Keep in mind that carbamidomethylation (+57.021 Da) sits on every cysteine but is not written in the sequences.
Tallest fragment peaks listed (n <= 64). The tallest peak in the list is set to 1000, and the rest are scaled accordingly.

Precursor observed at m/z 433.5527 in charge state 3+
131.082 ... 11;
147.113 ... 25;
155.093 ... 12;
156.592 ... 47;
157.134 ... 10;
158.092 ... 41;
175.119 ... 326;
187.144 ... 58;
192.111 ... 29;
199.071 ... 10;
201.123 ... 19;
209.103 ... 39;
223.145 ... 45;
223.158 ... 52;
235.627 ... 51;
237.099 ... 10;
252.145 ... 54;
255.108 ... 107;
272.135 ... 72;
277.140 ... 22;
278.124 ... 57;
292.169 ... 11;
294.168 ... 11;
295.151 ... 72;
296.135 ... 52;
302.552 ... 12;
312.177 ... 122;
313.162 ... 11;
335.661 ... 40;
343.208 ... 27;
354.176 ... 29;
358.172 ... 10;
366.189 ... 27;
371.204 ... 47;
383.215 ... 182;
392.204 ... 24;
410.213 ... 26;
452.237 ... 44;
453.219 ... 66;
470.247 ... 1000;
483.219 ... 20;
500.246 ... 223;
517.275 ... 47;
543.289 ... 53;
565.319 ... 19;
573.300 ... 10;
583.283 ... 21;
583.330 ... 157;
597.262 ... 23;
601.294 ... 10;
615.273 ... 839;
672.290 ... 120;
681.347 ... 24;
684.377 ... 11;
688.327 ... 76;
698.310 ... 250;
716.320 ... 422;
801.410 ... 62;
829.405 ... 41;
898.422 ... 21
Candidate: DRVEDTLSAHR
Confidence: 0.99
Alternatives: none
Modified residues: none
Mass error: -0.9 ppm
Bond coverage: 9 of 10
From protein: Sucrose synthase (KK1_027196, A0A151S836)
Position in protein: 15-25
Protein's organism: Cajanus cajan
Precursor neutral mass: 1297.636 Da
Peak annotations:
y1: 175.119
y2: 312.177
y2^2+: 156.592
y3: 383.215
y3^2+: 192.111
y4: 470.247
y4^2+: 235.627
y5: 583.330
y5^2+: 292.169
y6: 684.377
b2: 272.135
b3: 371.204
b4: 500.246
b5: 615.273
b6: 716.320
b7: 829.405
y1-NH3: 158.092
y2-H2O: 294.168
y2-NH3: 295.151
y3-NH3: 366.189
y4-H2O: 452.237
y4-NH3: 453.219
y5-H2O: 565.319
b2-NH3: 255.108
b3-NH3: 354.176
b4-NH3: 483.219
b5-H2O: 597.262
b6-H2O: 698.310
b8-H2O: 898.422
a3: 343.208
a6: 688.327
a7: 801.410
int. LS: 201.123
int. AH: 209.103
int. SAH-H2O: 278.124
int. SAH: 296.135

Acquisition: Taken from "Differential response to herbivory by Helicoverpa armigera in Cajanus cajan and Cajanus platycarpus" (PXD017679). In terms of species, the sample is from Cajanus cajan. Sample details: material: leaf. Protease for the digest: trypsin. Recorded on Q Exactive HF.